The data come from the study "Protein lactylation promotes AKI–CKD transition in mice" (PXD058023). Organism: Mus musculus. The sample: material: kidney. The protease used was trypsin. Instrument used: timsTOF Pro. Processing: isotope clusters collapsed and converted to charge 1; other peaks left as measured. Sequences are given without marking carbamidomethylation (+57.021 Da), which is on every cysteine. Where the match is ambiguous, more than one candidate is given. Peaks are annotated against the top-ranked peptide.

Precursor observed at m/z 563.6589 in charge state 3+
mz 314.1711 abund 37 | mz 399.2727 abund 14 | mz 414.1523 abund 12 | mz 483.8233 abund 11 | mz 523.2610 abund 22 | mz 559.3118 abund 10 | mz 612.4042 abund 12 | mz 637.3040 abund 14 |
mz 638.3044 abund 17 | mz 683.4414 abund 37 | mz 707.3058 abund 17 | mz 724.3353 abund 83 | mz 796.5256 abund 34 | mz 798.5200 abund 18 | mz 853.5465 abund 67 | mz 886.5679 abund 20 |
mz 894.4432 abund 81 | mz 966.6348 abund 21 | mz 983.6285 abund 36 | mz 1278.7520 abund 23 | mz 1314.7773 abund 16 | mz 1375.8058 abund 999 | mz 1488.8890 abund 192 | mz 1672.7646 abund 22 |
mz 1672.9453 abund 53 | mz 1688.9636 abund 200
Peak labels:
y7 886.5679
y8 +P 983.6285
y11 +GTH 1278.7520
y12 +P 1375.8058
y13 +L 1488.8890
b3 +AEL 314.1711
precursor 1688.9636
Best hit: AELPGTHPLASK[hydroxyisobutyryl]LLR
Certainty: less likely